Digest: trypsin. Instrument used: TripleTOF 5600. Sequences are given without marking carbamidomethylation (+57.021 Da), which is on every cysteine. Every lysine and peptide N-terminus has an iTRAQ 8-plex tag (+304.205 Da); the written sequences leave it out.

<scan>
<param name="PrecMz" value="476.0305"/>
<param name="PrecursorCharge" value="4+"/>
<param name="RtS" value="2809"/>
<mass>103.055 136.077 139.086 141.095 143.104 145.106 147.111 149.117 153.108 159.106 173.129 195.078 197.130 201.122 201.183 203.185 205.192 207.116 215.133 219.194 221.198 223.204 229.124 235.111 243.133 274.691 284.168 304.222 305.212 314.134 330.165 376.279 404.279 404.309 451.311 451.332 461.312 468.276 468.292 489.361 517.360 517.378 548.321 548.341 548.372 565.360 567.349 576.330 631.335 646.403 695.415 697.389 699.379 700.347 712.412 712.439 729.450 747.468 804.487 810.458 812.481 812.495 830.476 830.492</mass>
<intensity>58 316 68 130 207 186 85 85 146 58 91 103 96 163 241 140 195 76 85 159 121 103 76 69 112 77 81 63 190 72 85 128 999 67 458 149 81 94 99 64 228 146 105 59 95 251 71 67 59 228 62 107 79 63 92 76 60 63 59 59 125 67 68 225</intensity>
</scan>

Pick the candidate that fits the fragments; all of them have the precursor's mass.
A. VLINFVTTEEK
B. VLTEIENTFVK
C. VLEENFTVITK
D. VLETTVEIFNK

Answer: D

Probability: 99%
Annotated peaks: 404.279 (b_1), 451.311 (y_1), 565.360 (y_2), 646.403 (b_3), 517.360 (b_2), 830.492 (b_5-H2O), 305.212 (tag ion), 376.279 (a_1), 330.165 (int(TVE)), 712.439 (y_3), 489.361 (a_2), 747.468 (b_4), 695.415 (y_3-NH3), 729.450 (b_4-H2O), 548.341 (y_2-NH3)